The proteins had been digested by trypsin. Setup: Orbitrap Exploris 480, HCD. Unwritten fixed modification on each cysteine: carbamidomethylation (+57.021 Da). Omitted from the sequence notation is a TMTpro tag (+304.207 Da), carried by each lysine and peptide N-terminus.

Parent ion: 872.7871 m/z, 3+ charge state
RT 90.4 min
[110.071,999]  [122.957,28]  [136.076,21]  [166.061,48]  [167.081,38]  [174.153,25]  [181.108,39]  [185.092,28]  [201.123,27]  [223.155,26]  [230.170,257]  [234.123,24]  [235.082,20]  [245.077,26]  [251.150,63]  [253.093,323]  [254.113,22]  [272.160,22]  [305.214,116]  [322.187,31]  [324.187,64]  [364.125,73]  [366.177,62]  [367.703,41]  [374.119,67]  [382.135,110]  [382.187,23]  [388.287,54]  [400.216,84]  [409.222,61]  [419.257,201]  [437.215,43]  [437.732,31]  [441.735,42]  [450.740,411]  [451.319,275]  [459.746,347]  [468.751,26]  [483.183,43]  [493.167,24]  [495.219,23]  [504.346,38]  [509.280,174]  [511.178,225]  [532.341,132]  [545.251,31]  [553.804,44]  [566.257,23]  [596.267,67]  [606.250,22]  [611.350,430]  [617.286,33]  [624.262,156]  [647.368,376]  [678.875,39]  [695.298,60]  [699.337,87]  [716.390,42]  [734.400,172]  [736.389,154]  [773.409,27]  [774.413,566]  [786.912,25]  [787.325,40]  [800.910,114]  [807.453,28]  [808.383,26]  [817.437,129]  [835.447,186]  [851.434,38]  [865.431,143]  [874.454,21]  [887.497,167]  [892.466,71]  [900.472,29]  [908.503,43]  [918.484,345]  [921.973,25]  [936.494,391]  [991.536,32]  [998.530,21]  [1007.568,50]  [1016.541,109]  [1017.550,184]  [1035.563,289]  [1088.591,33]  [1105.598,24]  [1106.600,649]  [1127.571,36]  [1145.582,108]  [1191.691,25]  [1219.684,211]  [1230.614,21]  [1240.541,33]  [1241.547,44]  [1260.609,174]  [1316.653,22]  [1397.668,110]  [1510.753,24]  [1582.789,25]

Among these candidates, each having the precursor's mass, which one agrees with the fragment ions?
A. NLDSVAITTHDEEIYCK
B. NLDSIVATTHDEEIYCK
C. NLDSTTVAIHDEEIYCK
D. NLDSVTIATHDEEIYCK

Result: C, NLDSTTVAIHDEEIYCK. The matched b and y ions number 19 for A, 19 for B, 24 for C and 19 for D.

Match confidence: confident, 99%
What each peak is:
| m/z | ion |
|---|---|
| 451.319 | y1 |
| 611.350 | y2 |
| 774.413 | y3 |
| 887.497 | y4 |
| 1016.541 | y5 |
| 1145.582 | y6 |
| 1260.609 | y7 |
| 1397.668 | y8 |
| 699.337 | y8²⁺ |
| 1510.753 | y9 |
| 419.257 | b1 |
| 532.341 | b2 |
| 647.368 | b3 |
| 734.400 | b4 |
| 835.447 | b5 |
| 936.494 | b6 |
| 1035.563 | b7 |
| 1106.600 | b8 |
| 1219.684 | b9 |
| 678.875 | b10²⁺ |
| 736.389 | b11²⁺ |
| 800.910 | b12²⁺ |
| 865.431 | b13²⁺ |
| 921.973 | b14²⁺ |
| 998.530 | y5-H2O |
| 1127.571 | y6-H2O |
| 716.390 | b4-H2O |
| 817.437 | b5-H2O |
| 918.484 | b6-H2O |
| 1017.550 | b7-H2O |
| 1088.591 | b8-H2O |
| 1582.789 | b12-H2O |
| 504.346 | a2 |
| 807.453 | a5 |
| 908.503 | a6 |
| 1007.568 | a7 |
| 1191.691 | a9 |
| 201.123 | int. TV |
| 223.155 | int. IH-CO |
| 245.077 | int. DE |
| 251.150 | int. IH |
| 253.093 | int. HD |
| 272.160 | int. TVA |
| 322.187 | int. AIH |
| 364.125 | int. HDE-H2O |
| 366.177 | int. IHD |
| 374.119 | int. DEE |
| 382.135 | int. HDE |
| 437.215 | int. AIHD |
| 495.219 | int. IHDE |
| 511.178 | int. HDEE |
| 110.071 | imm. H |
| 136.076 | imm. Y |
| 305.214 | cleaved tag |